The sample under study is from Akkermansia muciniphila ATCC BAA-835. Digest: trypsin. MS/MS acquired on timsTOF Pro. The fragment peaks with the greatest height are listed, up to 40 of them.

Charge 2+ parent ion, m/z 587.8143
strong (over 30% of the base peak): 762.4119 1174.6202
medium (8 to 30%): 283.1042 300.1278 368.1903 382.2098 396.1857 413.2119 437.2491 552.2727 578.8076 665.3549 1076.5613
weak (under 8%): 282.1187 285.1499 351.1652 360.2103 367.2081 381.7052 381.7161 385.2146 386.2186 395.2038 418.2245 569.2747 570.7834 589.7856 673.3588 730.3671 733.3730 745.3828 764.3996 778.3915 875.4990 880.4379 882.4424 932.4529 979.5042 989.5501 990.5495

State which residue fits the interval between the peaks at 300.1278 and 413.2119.
The peaks are 113.0841 apart, matching leucine or isoleucine (L/I) with residue mass 113.0841.

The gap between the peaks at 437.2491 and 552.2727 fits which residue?
The separation is 115.0236, consistent with aspartate (D) at residue mass 115.0269.

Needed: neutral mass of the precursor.
With 1.00728 as the proton mass, (m/z − 1.00728) × 2 = 1173.614 Da.

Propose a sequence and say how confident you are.
QGNLPIDYVR
Posterior probability: 99%

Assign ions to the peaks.
ion	m/z
y3	437.2491
y4	552.2727
y5	665.3549
y6	762.4119
y6++	381.7161
y7	875.4990
y8	989.5501
b3	300.1278
b4	413.2119
y6-NH3	745.3828
b3-H2O	282.1187
b3-NH3	283.1042
b4-H2O	395.2038
b4-NH3	396.1857
precursor-H2O++	578.8076
precursor	1174.6202
internal-GNLP	382.2098
Looks chimeric with: VPVFDTVAEAK (2+, m/z 588.32): y7 733.3730, y8 880.4379, y9 979.5042, y10 1076.5613